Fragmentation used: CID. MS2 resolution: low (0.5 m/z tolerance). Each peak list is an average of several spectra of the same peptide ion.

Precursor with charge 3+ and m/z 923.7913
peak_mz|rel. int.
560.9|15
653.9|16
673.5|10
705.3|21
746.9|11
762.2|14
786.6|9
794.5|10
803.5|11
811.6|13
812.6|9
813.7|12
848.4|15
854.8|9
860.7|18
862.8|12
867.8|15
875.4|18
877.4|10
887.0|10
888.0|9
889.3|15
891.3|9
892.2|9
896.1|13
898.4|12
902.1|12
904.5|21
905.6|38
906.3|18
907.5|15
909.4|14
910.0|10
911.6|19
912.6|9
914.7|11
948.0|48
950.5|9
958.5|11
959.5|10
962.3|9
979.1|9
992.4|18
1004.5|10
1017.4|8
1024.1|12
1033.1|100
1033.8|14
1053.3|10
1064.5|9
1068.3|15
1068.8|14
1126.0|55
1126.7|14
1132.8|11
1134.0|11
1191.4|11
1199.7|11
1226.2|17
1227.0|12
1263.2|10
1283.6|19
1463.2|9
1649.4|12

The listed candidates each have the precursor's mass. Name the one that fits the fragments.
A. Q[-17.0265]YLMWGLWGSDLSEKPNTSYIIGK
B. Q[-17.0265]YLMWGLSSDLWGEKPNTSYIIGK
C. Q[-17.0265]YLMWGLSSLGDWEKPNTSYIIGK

B, which is Q[-17.0265]YLMWGLSSDLWGEKPNTSYIIGK. Looking at matched b and y ions, we get 15 for A, 21 for B and 17 for C.

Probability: 99%
What each peak is: {"y19++": 1033.1, "y20++": 1126.0, "y17++": 948.0, "y16++": 904.5, "b5": 705.3, "b22++": 1283.6, "b7": 875.4, "y9": 992.4, "y12++": 653.9, "y10++": 560.9, "b15++": 889.3, "b6": 762.2, "y13++": 746.9, "y21++": 1191.4, "y14++": 803.5, "y23+++": 887.0, "y8-H2O": 877.4, "y18++": 1004.5, "b8": 962.3}